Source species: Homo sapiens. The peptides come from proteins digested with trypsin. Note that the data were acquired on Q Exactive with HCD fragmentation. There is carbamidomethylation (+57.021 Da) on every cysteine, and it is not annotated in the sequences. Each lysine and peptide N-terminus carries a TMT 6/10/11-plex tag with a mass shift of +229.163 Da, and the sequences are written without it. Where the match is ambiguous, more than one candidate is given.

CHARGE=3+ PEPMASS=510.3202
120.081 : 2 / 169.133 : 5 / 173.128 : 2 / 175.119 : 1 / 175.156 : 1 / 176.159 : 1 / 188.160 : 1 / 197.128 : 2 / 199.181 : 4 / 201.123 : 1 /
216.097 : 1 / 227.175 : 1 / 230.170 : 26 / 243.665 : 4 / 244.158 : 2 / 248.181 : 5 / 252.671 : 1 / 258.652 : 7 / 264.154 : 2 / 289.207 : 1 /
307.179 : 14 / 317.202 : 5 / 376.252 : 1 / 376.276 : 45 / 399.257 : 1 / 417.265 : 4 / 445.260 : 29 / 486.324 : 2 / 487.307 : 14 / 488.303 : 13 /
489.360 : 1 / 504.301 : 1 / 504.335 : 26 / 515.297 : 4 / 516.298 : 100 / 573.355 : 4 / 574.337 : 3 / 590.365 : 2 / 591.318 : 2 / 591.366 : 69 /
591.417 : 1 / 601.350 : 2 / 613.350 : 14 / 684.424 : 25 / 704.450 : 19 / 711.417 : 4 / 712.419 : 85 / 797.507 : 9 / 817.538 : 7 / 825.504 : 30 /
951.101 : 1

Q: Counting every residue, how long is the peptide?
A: 10 residues.

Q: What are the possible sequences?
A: SQAPVLLSQK (99%)

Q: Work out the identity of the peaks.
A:
internal PV-CO 169.133
internal LS-CO 173.128
internal PV 197.128
internal LL-CO 199.181
internal LS 201.123
internal SQ 216.097
internal LL 227.175
cleaved tag 230.170
y2-NH3++ 244.158
y2++ 252.671
a1 289.207
b1 317.202
y1 376.276
a2 417.265
b2 445.260
y2-H2O 486.324
y2-NH3 487.307
a3 488.303
y2 504.335
b3 516.298
y3-H2O 573.355
y3-NH3 574.337
y3 591.366
b4 613.350
a5 684.424
y4 704.450
b5 712.419
a6 797.507
y5 817.538
b6 825.504

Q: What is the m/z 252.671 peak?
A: The peak at m/z 252.671 is assigned to y2++, which represents the last 2 residues (QK), charge 2+.

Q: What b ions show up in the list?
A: b1, b2, b3, b4, b5 and b6.

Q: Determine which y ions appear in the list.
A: y1, y2, y3, y4 and y5.